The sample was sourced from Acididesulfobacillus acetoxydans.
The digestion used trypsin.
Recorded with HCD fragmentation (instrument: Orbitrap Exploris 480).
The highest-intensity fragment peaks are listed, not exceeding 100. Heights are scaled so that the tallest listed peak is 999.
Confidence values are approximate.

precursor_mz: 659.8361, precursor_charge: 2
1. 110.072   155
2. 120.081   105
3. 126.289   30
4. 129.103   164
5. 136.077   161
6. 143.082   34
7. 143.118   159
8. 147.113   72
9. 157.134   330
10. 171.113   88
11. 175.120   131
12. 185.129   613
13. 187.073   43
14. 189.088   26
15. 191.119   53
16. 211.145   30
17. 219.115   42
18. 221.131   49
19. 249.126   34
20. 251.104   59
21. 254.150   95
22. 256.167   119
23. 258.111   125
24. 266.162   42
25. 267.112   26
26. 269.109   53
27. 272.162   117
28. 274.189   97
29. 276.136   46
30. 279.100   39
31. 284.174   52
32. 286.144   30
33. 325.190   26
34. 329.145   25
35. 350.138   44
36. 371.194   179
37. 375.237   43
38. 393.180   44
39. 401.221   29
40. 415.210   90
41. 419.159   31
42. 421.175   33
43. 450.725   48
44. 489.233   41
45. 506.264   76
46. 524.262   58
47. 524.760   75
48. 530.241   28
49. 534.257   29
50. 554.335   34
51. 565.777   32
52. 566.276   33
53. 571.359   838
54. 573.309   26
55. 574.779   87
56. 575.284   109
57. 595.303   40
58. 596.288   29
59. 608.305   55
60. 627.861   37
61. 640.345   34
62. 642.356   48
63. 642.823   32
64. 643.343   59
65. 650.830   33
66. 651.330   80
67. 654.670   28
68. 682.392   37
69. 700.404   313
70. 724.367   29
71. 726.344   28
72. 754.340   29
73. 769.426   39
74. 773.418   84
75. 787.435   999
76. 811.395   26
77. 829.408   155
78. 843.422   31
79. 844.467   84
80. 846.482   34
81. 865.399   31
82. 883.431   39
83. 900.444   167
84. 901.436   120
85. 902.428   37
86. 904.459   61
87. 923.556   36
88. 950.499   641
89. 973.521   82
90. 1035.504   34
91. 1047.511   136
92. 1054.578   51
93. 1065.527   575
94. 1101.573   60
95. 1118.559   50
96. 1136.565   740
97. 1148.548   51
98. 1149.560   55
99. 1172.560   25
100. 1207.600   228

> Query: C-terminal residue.
The residue is lysine (K).

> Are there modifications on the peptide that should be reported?
No modifications to list.

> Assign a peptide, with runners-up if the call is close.
GLTFAGNKDMHK 99%

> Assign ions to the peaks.
- 110.072: imm(H)
- 120.081: imm(F)
- 129.103: y1-H2O+
- 143.118: a2+
- 147.113: y1+
- 171.113: b2+
- 254.150: b3-H2O+
- 266.162: y2-H2O+
- 272.162: b3+
- 284.174: y2+
- 401.221: b4-H2O+
- 415.210: y3+
- 450.725: y8++
- 524.262: y9++
- 524.760: y9++ 13C
- 530.241: y4+
- 565.777: y10-H2O++
- 566.276: y10-NH3++
- 574.779: y10++
- 575.284: y10++ 13C
- 650.830: precursor-H2O++
- 651.330: precursor-NH3++
- 811.395: y7-H2O+
- 829.408: y7+
- 900.444: y8+
- 904.459: b9+
- 1035.504: b10+
- 1047.511: y9+
- 1148.548: y10+
- 1149.560: y10+ 13C
- 1172.560: b11+

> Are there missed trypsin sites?
Total missed: 1 (after K8).

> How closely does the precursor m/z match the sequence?
The calculated m/z equals 659.8323; accordingly, the error equals +5.8 ppm.